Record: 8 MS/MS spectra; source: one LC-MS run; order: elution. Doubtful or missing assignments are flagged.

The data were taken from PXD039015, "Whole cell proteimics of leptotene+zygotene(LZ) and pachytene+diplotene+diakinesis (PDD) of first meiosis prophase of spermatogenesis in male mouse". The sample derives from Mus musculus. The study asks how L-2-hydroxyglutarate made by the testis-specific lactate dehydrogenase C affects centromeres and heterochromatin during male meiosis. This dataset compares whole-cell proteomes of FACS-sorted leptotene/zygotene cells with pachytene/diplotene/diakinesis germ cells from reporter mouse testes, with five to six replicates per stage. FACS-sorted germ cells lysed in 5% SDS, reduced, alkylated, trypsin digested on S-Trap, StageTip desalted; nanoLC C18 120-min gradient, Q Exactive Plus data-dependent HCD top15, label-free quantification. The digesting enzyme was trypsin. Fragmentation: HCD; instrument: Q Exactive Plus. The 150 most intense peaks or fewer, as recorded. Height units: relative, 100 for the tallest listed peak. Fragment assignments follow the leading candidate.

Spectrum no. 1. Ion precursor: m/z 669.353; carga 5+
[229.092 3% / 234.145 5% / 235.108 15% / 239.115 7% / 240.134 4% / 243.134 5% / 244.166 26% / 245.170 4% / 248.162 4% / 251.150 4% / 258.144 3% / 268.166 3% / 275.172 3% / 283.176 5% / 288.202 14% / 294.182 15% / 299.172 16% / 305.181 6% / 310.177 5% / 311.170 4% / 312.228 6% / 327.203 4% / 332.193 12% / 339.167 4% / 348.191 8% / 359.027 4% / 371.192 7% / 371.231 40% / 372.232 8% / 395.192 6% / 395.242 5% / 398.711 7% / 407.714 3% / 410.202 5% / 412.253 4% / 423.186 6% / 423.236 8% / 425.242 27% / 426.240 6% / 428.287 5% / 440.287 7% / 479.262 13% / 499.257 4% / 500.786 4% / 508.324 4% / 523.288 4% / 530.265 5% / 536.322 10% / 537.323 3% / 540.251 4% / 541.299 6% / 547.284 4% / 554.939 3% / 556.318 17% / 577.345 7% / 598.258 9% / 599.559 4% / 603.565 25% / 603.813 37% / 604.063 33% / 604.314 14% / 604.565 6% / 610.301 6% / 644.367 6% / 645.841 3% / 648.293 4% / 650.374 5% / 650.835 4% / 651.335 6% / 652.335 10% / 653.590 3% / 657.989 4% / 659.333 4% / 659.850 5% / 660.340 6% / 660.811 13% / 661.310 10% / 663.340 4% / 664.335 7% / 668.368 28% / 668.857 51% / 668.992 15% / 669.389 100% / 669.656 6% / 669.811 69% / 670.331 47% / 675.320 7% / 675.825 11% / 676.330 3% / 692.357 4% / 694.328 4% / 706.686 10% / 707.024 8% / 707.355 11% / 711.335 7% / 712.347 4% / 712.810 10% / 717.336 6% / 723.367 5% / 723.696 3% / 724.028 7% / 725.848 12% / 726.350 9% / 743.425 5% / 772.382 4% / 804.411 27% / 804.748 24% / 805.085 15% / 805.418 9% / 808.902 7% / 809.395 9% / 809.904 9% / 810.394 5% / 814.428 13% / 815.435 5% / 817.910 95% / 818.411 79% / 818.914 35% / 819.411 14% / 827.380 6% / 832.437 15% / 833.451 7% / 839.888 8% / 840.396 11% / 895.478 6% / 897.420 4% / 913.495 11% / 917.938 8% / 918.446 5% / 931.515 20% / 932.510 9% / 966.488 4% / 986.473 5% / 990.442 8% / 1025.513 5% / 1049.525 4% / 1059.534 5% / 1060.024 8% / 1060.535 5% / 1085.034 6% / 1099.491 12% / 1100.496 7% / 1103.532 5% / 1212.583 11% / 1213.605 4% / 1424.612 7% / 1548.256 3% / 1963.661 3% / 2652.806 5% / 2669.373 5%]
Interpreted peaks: 244.166 = y2; 245.170 = y2 13C; 407.714 = b8-H2O++; 428.287 = b4; 440.287 = y4; 577.345 = y5; 644.367 = b6; 706.686 = y20+++; 707.024 = y20+++ 13C; 707.355 = y20+++ 13C2; 804.411 = y23+++; 804.748 = y23+++ 13C; 805.085 = y23+++ 13C2; 805.418 = y23+++ 13C3; 814.428 = b8-H2O; 815.435 = b8-H2O 13C; 832.437 = b8; 913.495 = b9-H2O; 931.515 = b9; 932.510 = b9 13C; 1059.534 = y20++
Candidate sequences:
1. KSLVSESTVPPVPTLGGKEEQGNSDLDHPVPK via the M+1 peak [moderate]
2. KSLVSESTVPPVPTLGGKEEQGN[+0.9840]SDLDHPVPK [very weak]
A deamidated peptide is hard to tell from a heavier isotope of the unmodified one.
Protein match: Zinc finger CW-type PWWP domain protein 1 (Zcwpw1, Q6IR42) | Organism: Mus musculus

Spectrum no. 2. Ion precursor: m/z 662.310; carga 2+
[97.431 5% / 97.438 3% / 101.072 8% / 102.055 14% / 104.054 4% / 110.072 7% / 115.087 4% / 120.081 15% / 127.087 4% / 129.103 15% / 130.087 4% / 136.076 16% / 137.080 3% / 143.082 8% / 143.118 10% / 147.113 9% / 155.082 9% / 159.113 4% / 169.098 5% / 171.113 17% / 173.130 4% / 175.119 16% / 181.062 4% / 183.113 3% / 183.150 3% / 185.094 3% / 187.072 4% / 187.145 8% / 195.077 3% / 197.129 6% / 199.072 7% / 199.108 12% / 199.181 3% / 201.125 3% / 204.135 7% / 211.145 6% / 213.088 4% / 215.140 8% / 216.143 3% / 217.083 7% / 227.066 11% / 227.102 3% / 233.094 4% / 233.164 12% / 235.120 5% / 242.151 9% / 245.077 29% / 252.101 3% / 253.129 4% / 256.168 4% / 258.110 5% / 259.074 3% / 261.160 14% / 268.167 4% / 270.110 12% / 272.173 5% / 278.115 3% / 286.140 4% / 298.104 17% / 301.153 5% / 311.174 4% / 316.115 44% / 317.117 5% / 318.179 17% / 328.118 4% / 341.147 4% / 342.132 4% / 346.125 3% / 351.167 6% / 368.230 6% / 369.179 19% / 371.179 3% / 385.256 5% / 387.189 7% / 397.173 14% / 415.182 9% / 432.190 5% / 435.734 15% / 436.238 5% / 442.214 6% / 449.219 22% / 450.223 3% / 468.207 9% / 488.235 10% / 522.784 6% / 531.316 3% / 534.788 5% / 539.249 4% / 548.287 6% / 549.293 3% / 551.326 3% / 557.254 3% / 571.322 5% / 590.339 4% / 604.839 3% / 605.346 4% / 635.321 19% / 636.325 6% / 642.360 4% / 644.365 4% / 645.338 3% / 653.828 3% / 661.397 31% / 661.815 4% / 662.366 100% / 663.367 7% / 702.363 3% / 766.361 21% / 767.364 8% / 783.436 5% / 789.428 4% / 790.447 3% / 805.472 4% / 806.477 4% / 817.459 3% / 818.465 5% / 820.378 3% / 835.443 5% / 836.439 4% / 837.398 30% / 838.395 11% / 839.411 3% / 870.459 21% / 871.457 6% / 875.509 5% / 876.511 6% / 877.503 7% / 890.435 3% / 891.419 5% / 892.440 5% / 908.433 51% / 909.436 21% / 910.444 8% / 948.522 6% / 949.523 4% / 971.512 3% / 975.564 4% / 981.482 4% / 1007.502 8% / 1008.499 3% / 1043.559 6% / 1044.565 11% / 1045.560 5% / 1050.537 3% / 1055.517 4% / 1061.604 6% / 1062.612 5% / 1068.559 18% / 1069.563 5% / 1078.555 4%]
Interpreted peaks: 102.055 = a1; 104.054 = immonium M; 115.087 = internal AA-CO; 129.103 = y1-H2O; 130.087 = y1-NH3; 143.082 = internal AA; 143.118 = internal AV-CO; 147.113 = y1; 171.113 = internal AV; 187.072 = internal DA; 204.135 = y2; 217.083 = a2; 227.066 = b2-H2O; 242.151 = internal AVA; 245.077 = b2; 286.140 = internal DAV; 298.104 = b3-H2O; 301.153 = y3-NH3; 316.115 = b3; 317.117 = b3 13C; 318.179 = y3; 387.189 = a4; 397.173 = b4-H2O; 415.182 = b4; 432.190 = y4-NH3; 449.219 = y4; 450.223 = y4 13C; 468.207 = b5-H2O; 539.249 = b6-H2O; 548.287 = y5; 549.293 = y5 13C; 557.254 = b6; 635.321 = y6; 636.325 = y6 13C; 766.361 = y7; 767.364 = y7 13C; 820.378 = y8-NH3; 837.398 = y8; 838.395 = y8 13C; 908.433 = y9; 909.436 = y9 13C; 910.444 = y9 13C2; 1007.502 = y10; 1008.499 = y10 13C
Candidate sequences:
1. EDAVAAMSVMNGK via the M+1 peak [very strong]
Chemical formula: C53H91N15O20S2 | Protein match: Probable RNA-binding protein 46 (Rbm46, P86049) | Organism: Mus musculus | Order not fixed by the main ion series: E1-D2

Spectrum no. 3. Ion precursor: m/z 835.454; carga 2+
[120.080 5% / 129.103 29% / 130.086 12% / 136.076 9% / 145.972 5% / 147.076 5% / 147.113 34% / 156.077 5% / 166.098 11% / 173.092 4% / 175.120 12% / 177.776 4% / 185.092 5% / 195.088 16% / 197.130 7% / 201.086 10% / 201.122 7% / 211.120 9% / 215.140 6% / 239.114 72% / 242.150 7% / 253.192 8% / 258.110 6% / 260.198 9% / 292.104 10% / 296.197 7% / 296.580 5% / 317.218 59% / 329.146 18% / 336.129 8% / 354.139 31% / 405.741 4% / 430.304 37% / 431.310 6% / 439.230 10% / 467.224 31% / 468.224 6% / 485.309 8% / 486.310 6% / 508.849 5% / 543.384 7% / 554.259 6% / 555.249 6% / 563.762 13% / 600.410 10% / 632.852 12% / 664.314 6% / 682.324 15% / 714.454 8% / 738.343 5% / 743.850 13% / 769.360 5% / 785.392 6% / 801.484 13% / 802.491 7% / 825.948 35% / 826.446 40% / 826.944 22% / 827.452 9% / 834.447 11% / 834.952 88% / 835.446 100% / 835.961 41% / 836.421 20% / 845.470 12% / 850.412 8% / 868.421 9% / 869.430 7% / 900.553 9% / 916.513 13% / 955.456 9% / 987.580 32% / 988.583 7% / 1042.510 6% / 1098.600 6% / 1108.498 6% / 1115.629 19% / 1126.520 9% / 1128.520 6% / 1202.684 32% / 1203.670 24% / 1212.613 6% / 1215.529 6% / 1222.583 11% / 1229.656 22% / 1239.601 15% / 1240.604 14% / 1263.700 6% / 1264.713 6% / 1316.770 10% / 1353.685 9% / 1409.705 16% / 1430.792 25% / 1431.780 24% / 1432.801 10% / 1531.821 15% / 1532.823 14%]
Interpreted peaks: 129.103 = y1-H2O; 130.086 = y1-NH3; 147.113 = y1; 201.122 = internal IS; 211.120 = a2; 239.114 = b2; 260.198 = y2; 317.218 = y3; 336.129 = b3-H2O; 354.139 = b3; 430.304 = y4; 431.310 = y4 13C; 439.230 = a4; 467.224 = b4; 468.224 = b4 13C; 543.384 = y5; 554.259 = b5; 555.249 = b11-NH3++; 563.762 = b11++; 600.410 = y6; 664.314 = b6-H2O; 682.324 = b6; 714.454 = y7; 769.360 = b7; 801.484 = y8; 802.491 = y8 13C; 825.948 = p-H2O++; 826.446 = p-NH3++; 826.944 = p-NH3++ 13C; 827.452 = p-NH3++ 13C2; 834.952 = p++; 850.412 = b8-H2O; 868.421 = b8; 869.430 = b8 13C; 900.553 = y9; 955.456 = b9; 987.580 = y10; 988.583 = y10 13C; 1108.498 = b11-H2O; 1115.629 = y11; 1126.520 = b11; 1202.684 = y12; 1222.583 = b12-NH3; 1239.601 = b12; 1240.604 = b12 13C; 1409.705 = b14; 1430.792 = y14; 1531.821 = y15; 1532.823 = y15 13C
Candidate sequences:
1. HTDISQSVSNGLIGIK via the M+1 peak [very strong]
Chemical formula: C71H121N21O25 | Protein match: Anaphase-promoting complex subunit 4 (Anapc4, Q91W96) | Organism: Mus musculus | Order not fixed by the main ion series: none

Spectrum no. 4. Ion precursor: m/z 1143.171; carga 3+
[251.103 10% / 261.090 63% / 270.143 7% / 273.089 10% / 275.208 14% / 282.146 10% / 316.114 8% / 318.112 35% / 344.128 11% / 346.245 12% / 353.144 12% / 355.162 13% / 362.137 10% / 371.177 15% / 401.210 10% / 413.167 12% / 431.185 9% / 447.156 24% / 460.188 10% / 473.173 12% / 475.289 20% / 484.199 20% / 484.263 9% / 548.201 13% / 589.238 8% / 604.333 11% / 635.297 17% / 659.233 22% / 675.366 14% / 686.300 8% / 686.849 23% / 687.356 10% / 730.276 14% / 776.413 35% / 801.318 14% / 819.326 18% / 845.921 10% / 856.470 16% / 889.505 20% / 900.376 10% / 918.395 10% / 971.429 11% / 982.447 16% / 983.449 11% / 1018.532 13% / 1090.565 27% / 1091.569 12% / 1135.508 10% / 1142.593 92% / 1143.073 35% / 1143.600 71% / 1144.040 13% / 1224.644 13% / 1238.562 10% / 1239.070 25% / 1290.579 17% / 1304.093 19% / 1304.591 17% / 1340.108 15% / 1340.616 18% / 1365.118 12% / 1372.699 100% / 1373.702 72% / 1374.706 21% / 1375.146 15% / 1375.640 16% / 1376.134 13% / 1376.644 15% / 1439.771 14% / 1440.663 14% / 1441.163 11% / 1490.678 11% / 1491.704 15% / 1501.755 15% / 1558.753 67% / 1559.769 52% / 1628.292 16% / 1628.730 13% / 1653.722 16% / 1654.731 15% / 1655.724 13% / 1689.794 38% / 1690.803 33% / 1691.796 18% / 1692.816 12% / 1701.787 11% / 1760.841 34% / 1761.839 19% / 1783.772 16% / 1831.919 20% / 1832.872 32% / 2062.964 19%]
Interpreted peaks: 261.090 = internal EM; 275.208 = y2; 318.112 = b3; 344.128 = internal MET-H2O; 346.245 = y3; 355.162 = internal PEQ; 362.137 = internal MET; 413.167 = internal GEPE; 447.156 = b4; 475.289 = y4; 548.201 = b5; 604.333 = y5; 659.233 = b6-H2O; 675.366 = y6; 686.849 = y12++; 687.356 = y12++ 13C; 730.276 = b7-H2O; 776.413 = y7; 801.318 = b8-H2O; 819.326 = b8; 889.505 = y8; 1018.532 = y9; 1238.562 = y23++; 1239.070 = y23++ 13C; 1304.093 = y24++; 1304.591 = y24++ 13C; 1372.699 = y12; 1373.702 = y12 13C; 1374.706 = y12 13C2; 1375.146 = y26++; 1375.640 = y26++ 13C; 1376.134 = y26++ 13C2; 1376.644 = y26++ 13C3; 1501.755 = y13; 1558.753 = y14; 1559.769 = y14 13C; 1689.794 = y15; 1690.803 = y15 13C; 1691.796 = y15 13C2; 1760.841 = y16; 1761.839 = y16 13C
Candidate sequences:
1. GEMETEAAMGEVETEAAMGEPEQEITAEEAKK via the M+2 peak [very strong]
Chemical formula: C139H225N35O59S3 | Protein match: Germ cell nuclear acidic protein (Gcna, A0A1D9BZF0) | Organism: Mus musculus | Order not fixed by the main ion series: G1-M3, G10-A16, P21-Q23

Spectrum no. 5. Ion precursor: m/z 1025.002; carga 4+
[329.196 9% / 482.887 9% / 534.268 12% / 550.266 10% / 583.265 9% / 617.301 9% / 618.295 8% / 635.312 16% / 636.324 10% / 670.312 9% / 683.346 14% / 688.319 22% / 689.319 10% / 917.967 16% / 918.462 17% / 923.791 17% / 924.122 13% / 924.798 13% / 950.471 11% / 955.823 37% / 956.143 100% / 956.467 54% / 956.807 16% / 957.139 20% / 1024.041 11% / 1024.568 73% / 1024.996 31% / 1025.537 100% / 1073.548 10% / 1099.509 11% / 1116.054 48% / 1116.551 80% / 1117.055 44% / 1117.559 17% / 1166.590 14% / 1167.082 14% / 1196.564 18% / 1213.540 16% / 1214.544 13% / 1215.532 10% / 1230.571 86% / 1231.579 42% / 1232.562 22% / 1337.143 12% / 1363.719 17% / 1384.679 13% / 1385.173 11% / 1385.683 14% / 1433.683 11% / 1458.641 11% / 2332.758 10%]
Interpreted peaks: 534.268 = internal PPPNQ; 550.266 = b10++; 635.312 = internal PPPNQT; 670.312 = b6-H2O; 688.319 = b6; 689.319 = b6 13C; 917.967 = y16++; 918.462 = y16++ 13C; 955.823 = y26+++; 1099.509 = b10; 1116.054 = y20++; 1116.551 = y20++ 13C; 1117.055 = y20++ 13C2; 1117.559 = y20++ 13C3; 1166.590 = y21++; 1167.082 = y21++ 13C; 1213.540 = b11-NH3; 1214.544 = b11-NH3 13C; 1230.571 = b11; 1231.579 = b11 13C; 1384.679 = y25++; 1385.173 = y25++ 13C; 1385.683 = y25++ 13C2
Candidate sequences:
1. DKESLDPSNLMPPPNQTPSPDQPFTLSTSREESSIPR via the M+2 peak [weak]

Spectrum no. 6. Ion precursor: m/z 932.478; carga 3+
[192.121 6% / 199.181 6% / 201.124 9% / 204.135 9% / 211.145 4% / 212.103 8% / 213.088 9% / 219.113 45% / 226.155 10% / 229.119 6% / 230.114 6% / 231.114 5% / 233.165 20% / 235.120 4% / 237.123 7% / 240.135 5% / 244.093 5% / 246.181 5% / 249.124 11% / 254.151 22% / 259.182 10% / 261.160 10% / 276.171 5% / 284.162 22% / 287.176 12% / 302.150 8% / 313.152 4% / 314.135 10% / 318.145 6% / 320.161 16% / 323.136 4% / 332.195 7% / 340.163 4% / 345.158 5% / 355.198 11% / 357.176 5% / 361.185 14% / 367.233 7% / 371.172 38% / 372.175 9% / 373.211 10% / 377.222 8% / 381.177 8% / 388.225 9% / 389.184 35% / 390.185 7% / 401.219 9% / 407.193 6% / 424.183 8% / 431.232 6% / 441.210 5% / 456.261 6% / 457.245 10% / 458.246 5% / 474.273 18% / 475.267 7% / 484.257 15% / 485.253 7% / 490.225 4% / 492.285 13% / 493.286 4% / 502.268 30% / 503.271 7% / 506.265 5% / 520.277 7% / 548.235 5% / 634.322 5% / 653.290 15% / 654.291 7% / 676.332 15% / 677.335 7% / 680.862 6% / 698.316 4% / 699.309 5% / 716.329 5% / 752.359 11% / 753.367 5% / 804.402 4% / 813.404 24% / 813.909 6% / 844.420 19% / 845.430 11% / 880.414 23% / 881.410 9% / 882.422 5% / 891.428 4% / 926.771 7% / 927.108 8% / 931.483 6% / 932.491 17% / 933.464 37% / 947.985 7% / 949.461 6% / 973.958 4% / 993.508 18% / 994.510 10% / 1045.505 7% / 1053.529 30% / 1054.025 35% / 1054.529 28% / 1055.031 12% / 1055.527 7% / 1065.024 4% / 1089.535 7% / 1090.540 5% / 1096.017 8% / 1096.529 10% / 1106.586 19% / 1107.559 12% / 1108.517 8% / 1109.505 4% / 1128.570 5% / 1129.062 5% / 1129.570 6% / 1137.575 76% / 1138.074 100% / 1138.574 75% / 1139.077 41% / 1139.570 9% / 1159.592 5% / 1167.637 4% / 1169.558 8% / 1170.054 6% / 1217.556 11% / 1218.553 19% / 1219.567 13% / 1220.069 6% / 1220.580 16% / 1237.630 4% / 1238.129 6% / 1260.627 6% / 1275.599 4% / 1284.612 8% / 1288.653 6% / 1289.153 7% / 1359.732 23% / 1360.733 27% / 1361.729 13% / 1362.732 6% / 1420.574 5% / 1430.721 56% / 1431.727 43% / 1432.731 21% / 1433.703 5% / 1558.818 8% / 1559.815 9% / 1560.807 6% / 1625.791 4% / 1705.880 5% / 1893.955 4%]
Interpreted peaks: 219.113 = b2; 246.181 = y2; 302.150 = b3-H2O; 314.135 = internal PDT; 320.161 = b3; 377.222 = y3; 381.177 = internal PAPD; 389.184 = b4-H2O; 390.185 = b4-H2O 13C; 407.193 = b4; 492.285 = a5; 493.286 = a5 13C; 502.268 = b5-H2O; 503.271 = b5-H2O 13C; 506.265 = y4; 520.277 = b5; 548.235 = internal PDTSF; 634.322 = y5; 676.332 = internal PDTSFK; 677.335 = internal PDTSFK 13C; 891.428 = y7; 1053.529 = y18++; 1054.025 = y18++ 13C; 1054.529 = y18++ 13C2; 1055.031 = y18++ 13C3; 1128.570 = y20-H2O++; 1129.062 = y20-H2O++ 13C; 1129.570 = y20-H2O++ 13C2; 1137.575 = y20++; 1138.074 = y20++ 13C; 1138.574 = y20++ 13C2; 1139.077 = y20++ 13C3; 1220.580 = y10; 1237.630 = y22++; 1238.129 = y22++ 13C; 1430.721 = y12; 1431.727 = y12 13C; 1432.731 = y12 13C2; 1558.818 = y13; 1559.815 = y13 13C; 1560.807 = y13 13C2; 1705.880 = y14; 1893.955 = y16
Candidate sequences:
1. AFTSLPAPDTSFKPLLSEEQQEMVK via the M+2 peak [very strong]
Chemical formula: C125H197N29O41S | Protein match: Tip-associated protein (Nxf2, Q4ZGD8) | Organism: Mus musculus | Order not fixed by the main ion series: A1-F2, P6-A7, P8-D9, T10-S11, P14-L15, L16-E18, E19-Q20, V24-K25

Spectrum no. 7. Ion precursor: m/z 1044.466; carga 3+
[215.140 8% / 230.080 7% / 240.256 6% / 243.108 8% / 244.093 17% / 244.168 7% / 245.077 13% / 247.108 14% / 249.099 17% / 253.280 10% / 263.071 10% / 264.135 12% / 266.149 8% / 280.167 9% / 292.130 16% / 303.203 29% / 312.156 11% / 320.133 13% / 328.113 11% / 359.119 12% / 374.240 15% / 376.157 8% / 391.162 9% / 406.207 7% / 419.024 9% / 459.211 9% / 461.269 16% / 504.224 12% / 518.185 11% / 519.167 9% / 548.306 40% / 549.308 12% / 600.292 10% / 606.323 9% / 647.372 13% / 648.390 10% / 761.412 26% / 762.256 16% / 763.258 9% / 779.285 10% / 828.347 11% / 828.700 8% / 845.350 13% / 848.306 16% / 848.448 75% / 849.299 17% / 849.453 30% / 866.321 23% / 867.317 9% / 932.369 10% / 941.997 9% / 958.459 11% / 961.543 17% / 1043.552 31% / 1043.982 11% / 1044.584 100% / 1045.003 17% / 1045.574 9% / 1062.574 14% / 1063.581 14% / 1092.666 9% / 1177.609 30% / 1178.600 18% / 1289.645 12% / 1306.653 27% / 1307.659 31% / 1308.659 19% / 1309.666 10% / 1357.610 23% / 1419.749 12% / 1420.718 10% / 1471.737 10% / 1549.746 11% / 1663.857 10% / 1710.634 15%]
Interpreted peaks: 215.140 = internal TL; 243.108 = internal QN; 244.093 = internal NE; 245.077 = internal ED; 264.135 = a2; 292.130 = b2; 303.203 = y3; 359.119 = internal EDN; 374.240 = y4; 391.162 = internal FNE; 459.211 = internal IEDT; 461.269 = y5; 504.224 = internal QNFN; 518.185 = b4-H2O; 519.167 = b4-NH3; 548.306 = y6; 549.308 = y6 13C; 647.372 = y7; 761.412 = y8; 762.256 = b6-NH3; 763.258 = b6-NH3 13C; 779.285 = b6; 848.306 = b7-H2O; 848.448 = y9; 849.299 = b7-NH3; 849.453 = y9 13C; 866.321 = b7; 867.317 = b7 13C; 961.543 = y10; 1062.574 = y11; 1063.581 = y11 13C; 1177.609 = y12; 1306.653 = y13; 1307.659 = y13 13C; 1308.659 = y13 13C2; 1309.666 = y13 13C3; 1419.749 = y14
Candidate sequences:
1. QYEDNESPDQNFNEIEDTLSNVSSAVGK via the M+2 peak [weak]
2. QYEDNESPDQN[+0.9840]FNEIEDTLSNVSSAVGK via the M+1 peak [very weak]
3. QYEDNESPDQNFN[+0.9840]EIEDTLSNVSSAVGK via the M+1 peak [very weak]
4. QYEDNESPDQ[+0.9840]NFNEIEDTLSNVSSAVGK via the M+1 peak [very weak]
A deamidated peptide is hard to tell from a heavier isotope of the unmodified one.
Protein match: Synaptonemal complex protein 2 (Sycp2, Q9CUU3) | Organism: Mus musculus

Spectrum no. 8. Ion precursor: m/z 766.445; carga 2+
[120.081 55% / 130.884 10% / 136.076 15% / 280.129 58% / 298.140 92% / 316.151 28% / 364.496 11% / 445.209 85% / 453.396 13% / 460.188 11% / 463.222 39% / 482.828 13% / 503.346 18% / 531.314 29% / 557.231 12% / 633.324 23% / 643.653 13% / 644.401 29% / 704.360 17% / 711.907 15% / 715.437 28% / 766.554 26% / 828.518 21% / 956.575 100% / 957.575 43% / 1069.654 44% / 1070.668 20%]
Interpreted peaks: 120.081 = immonium F; 298.140 = b3-H2O; 316.151 = b3; 445.209 = b4-H2O; 463.222 = b4; 531.314 = y5; 633.324 = b6; 644.401 = y6; 704.360 = b7; 715.437 = y7; 828.518 = y8; 956.575 = y10; 957.575 = y10 13C; 1069.654 = y11
Candidate sequences:
1. [+27.9949]-LSSFIGAIAIGDLVK [strong]
Chemical formula: C71H118N16O21 | Protein match: T-complex protein 1 subunit beta (Cct2, P80314) | Organism: Mus musculus | Order not fixed by the main ion series: L1-S3, G11-K15